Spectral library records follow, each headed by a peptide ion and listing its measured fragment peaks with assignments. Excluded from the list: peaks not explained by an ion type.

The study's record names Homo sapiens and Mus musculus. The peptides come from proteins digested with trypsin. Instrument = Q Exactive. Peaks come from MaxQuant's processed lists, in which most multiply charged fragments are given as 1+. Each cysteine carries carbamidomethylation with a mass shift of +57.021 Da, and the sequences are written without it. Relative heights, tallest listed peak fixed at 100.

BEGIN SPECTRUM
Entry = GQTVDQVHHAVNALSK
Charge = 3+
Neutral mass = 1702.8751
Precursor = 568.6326
Mass       intensity  ion
129.102    46         y1-H2O
130.086    27         y1-NH3
147.113    29         y1
158.093    11         a2
169.061    90         b2-NH3
171.113    14         AV internal
186.087    100        b2
201.123    21         y4-NH3(2+)
216.134    16         y2-H2O
234.145    80         y2
244.092    19         DQ internal
269.124    21         b3-H2O
270.108    15         b3-NH3
287.134    18         b3
343.162    12         VDQ internal
347.230    19         y3
532.309    22         y5
631.377    23         y6
702.414    42         y7
839.473    83         y8
848.389    35         b8-NH3
976.532    61         y9
1172.580   32         b11
1186.637   18         y11-NH3
1318.685   59         y12
1417.754   29         y13
1518.799   52         y14
END SPECTRUM
Est. probability: 99%

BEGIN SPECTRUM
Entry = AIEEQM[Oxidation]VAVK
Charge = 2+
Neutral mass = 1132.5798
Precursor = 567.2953
Mass       intensity  ion
84.045     6          Imm-E-H2O
84.081     7          Imm-K-NH3
86.097     100        Imm-L/I
101.071    4          Imm-Q
102.055    4          Imm-E
129.102    9          y1-H2O
130.087    7          y1-NH3
147.113    16         y1
157.134    94         a2
185.129    24         b2
246.181    7          y2
317.219    12         y3
416.286    7          y4
563.321    5          y5
691.382    8          y6
756.427    8          y7-CH4SO
820.422    12         y7
885.468    22         y8-CH4SO
949.467    22         y8
END SPECTRUM
Est. probability: 99%

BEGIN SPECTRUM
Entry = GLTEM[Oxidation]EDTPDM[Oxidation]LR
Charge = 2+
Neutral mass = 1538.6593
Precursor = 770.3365
Mass       intensity  ion
143.118    33         a2
171.113    23         b2
175.119    19         y1
185.092    4          PD-CO internal
203.103    10         TE-CO internal
213.087    11         PD internal
231.097    13         TE internal
249.090    3          EM[Oxidation]-CO internal
254.150    24         b3-H2O
259.074    17         EM[Oxidation]-H2O internal
272.160    18         b3
277.085    18         EM[Oxidation] internal
288.204    8          y2
360.123    7          PDM[Oxidation] internal
371.240    11         y3-CH4SO
378.133    7          TEM[Oxidation] internal
383.192    16         b4-H2O
388.118    3          EM[Oxidation]E-H2O internal
392.113    9          M[Oxidation]ED internal
406.127    3          EM[Oxidation]E internal
435.239    15         y3
484.241    4          b5-CH4SO
493.160    4          M[Oxidation]EDT internal
530.228    5          b5-H2O
550.265    4          y4
583.320    41         y5-CH4SO
630.293    3          y5-NH3
647.318    100        y5
676.280    4          y11-H2O(2+)
684.367    29         y6-CH4SO
738.337    3          precursor-CH4SO(2+)
748.365    54         y6
799.394    22         y7-CH4SO
845.383    6          y7-H2O
863.393    48         y7
928.436    29         y8-CH4SO
974.427    9          y8-H2O
992.436    43         y8
1075.473   36         y9-CH4SO
1139.472   32         y9
1204.510   14         y10-CH4SO
1268.513   10         y10
1305.563   7          y11-CH4SO
END SPECTRUM
Est. probability: 99%

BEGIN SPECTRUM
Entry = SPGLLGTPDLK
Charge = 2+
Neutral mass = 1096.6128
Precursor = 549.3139
Mass       intensity  ion
84.081     34         Imm-K-NH3
86.097     100        Imm-L/I
129.102    76         y1-H2O
130.086    14         y1-NH3
143.118    18         GL-CO internal
147.113    30         y1
155.081    28         PG internal
157.097    55         a2
171.113    16         GL internal
181.097    9          TP-H2O internal
185.092    37         b2
199.108    12         TP internal
201.123    9          DL-CO internal
213.087    16         PD internal
224.103    15         b3-H2O
229.118    10         DL internal
242.113    75         b3
260.197    77         y2
268.165    29         PGL internal
326.171    10         PDL internal
327.203    47         a4
337.187    14         b4-H2O
355.197    26         b4
440.287    10         a5
450.270    11         b5-H2O
468.282    9          b5
472.277    74         y4
573.326    10         y5
612.335    22         y6-H2O
630.345    65         y6
725.420    14         y7-H2O
743.430    86         y7
856.514    12         y8
913.534    43         y9
1010.589   10         y10
END SPECTRUM
Est. probability: 99%